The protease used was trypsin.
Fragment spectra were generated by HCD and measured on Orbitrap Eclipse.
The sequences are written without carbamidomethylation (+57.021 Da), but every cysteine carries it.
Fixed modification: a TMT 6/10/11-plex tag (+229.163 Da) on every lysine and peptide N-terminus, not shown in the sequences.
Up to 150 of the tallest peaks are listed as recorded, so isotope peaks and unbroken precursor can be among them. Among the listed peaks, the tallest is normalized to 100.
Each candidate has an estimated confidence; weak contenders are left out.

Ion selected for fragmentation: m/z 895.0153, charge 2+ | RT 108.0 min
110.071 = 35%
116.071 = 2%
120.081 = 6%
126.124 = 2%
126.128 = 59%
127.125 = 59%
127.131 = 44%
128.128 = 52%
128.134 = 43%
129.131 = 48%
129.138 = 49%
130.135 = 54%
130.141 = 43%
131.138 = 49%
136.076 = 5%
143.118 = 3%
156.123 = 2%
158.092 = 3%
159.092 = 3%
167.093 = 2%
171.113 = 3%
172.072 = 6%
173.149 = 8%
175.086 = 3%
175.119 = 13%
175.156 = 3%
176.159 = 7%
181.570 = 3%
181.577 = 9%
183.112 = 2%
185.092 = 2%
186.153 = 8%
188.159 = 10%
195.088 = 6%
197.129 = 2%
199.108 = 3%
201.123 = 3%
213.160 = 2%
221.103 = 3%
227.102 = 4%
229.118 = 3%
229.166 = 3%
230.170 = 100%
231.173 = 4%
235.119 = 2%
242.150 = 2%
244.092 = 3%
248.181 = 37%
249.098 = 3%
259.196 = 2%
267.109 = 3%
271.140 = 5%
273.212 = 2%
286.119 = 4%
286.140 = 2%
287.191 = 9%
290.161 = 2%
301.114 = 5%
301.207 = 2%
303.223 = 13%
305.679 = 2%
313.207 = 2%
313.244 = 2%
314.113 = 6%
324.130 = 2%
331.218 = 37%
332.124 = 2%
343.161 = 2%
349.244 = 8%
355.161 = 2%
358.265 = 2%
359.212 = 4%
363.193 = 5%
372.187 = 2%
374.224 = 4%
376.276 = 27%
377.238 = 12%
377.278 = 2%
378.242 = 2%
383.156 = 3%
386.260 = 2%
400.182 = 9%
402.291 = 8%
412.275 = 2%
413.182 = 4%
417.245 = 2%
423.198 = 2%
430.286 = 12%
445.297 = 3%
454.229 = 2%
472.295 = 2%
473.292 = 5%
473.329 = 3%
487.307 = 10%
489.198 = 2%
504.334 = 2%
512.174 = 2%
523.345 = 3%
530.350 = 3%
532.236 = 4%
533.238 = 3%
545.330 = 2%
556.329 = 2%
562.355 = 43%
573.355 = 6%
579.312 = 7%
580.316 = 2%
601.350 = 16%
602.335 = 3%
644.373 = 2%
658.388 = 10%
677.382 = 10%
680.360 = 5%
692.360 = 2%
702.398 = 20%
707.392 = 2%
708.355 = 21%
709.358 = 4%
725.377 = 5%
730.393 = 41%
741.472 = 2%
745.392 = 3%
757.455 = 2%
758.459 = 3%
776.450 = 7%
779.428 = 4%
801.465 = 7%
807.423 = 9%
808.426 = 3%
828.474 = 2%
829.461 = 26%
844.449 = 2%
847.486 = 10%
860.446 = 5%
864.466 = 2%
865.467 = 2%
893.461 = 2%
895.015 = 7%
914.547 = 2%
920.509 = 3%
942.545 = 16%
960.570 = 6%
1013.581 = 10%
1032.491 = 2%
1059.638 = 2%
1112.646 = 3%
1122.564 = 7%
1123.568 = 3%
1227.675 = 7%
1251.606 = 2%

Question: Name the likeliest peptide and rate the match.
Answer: TVGNEVIAVDWK
Certainty: confident
Other possibilities: -

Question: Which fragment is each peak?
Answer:
126.12	tag reporter
126.13	tag reporter
127.13	tag reporter
127.13	tag reporter
128.13	tag reporter
128.13	tag reporter
129.13	tag reporter
129.14	tag reporter
130.14	tag reporter
130.14	tag reporter
131.14	tag reporter
159.09	immonium W
230.17	whole tag
231.17	whole tag+i
271.14	VGN internal
286.14	AVD internal
301.11	GNE internal
303.22	a1
331.22	b1
343.16	NEV internal
358.27	y1-H2O
376.28	y1
377.28	y1+i
400.18	VGNE internal
402.29	a2
412.28	b2-H2O
430.29	b2
487.31	b3
545.33	y2-NH3
562.36	y2
573.36	a4
601.35	b4
677.38	y3
702.40	a5
730.39	b5
776.45	y4
801.47	a6
829.46	b6
847.49	y5
895.02	precursor(2+)
914.55	a7
942.55	b7
960.57	y6
1013.58	b8
1059.64	y7
1112.65	b9
1227.68	b10

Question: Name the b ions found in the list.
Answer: b1, b2, b3, b4, b5, b6, b7, b8, b9 and b10.